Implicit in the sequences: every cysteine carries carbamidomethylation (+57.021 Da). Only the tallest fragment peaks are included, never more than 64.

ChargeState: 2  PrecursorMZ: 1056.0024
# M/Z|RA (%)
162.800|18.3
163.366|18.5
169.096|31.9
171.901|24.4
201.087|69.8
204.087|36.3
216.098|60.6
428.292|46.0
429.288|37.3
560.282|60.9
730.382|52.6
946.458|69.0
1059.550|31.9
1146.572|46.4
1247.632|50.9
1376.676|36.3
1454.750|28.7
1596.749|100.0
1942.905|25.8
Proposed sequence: EAVNTGYETSLSEGLHFEK
How sure: confident, 99%
Theoretical neutral mass: 2109.9855 Da
Intensity explained: 68%
Bond coverage: 9 of 18
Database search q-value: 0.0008
Neutral mass: 2109.990 Da
Residues whose order the peaks leave open: E1-A2, V3-T5, G6-Y7, S12-E13, G14-L15, H16-K19
Ions assigned:
ion	m/z
b2	201.09
NT internal	216.10
y4	560.28
y6	730.38
y8	946.46
y9	1059.55
y10	1146.57
y11	1247.63
y12	1376.68
y14	1596.75

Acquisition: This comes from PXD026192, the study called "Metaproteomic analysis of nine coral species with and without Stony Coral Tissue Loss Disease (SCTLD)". Protease used: trypsin. The spectra were recorded on Orbitrap Fusion Lumos.